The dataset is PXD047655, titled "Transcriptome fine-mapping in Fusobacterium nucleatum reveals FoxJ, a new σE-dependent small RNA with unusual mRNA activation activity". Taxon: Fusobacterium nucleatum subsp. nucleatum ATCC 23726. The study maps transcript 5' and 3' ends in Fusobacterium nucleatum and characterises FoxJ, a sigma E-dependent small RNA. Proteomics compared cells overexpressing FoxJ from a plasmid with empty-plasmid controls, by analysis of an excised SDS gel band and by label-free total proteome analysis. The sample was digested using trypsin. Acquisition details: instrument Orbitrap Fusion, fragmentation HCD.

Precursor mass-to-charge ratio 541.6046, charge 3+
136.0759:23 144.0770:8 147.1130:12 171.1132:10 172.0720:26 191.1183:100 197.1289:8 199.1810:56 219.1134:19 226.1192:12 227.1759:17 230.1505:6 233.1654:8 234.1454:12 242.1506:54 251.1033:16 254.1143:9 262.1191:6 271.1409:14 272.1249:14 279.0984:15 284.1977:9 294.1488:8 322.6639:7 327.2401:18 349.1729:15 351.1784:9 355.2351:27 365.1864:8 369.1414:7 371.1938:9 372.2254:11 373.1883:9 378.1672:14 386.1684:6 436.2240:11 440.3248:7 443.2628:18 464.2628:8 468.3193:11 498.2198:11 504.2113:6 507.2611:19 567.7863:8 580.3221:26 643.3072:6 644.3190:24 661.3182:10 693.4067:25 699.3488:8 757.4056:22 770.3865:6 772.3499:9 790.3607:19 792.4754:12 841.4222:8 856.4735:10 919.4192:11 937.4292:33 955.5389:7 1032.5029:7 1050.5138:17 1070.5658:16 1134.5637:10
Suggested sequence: AFNGVDYVIHAAAM(ox)K
Match confidence: almost certain
Next best: -
Mods: oxidation on M14
Elemental formula: C73H111N19O21S
Theoretical neutral mass: 1621.7923 Da
Bonds covered: 10 of 14
Residues whose order the peaks leave open: A1-F2, N3-V5, D6-Y7
Peak labels:
136.0759  imm Y
147.1130  y1
191.1183  a2
219.1134  b2
230.1505  y2-CH4SO
271.1409  int. NGV
272.1249  int. GVD
294.1488  y2
322.6639  y6++
351.1784  int. HAAA
365.1864  y3
372.2254  y4-CH4SO
378.1672  int. VDY
386.1684  int. NGVD
436.2240  y4
443.2628  y5-CH4SO
507.2611  y5
567.7863  y10++
580.3221  y6-CH4SO
644.3190  y6
693.4067  y7-CH4SO
757.4056  y7
792.4754  y8-CH4SO
856.4735  y8
955.5389  y9-CH4SO
1070.5658  y10-CH4SO
1134.5637  y10